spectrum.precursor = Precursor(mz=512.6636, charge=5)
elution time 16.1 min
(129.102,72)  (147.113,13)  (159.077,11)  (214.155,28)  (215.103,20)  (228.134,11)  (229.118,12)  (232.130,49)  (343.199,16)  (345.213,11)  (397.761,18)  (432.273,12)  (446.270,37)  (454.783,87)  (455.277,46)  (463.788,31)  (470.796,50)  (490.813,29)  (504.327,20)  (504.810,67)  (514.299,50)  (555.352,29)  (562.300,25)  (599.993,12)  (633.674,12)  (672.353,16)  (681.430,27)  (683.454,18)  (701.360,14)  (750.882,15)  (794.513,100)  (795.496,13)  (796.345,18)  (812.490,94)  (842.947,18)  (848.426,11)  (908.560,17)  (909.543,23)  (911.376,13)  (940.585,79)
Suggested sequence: ASTQASDTIALHDRKDMTTLNAAK [high]
Modifications: none; Calculated monoisotopic mass: 2558.2759 Da; Intensity explained: 18%; Bond coverage: 6 of 23; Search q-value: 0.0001; From protein: Acetyl-CoA C-acetyltransferase (MMP1212, Q6LXY2); Position in protein: 238-261; Observed mass: 2558.282 Da; Residues whose order the peaks leave open: A1-S2, T3-D7, A10-L11, H12-A23
Fragment matches:
mz,ion
129.102,y1-H2O
232.130,a3
562.300,y15³⁺
842.947,y15²⁺
750.882,y13²⁺
147.113,y1
633.674,y17³⁺
599.993,y16³⁺
159.077,b2

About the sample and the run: Organisms in this study: Nitratidesulfovibrio vulgaris str. Hildenborough and Methanococcus maripaludis S2. Experimental condition: treatment: monoculture; material: whole cells; medium: CCMA medium, anaerobic, 37 °C; time: stationary phase. The protease used was trypsin. The peptide ions were fragmented by HCD; the mass spectrometer was Orbitrap Exploris 480.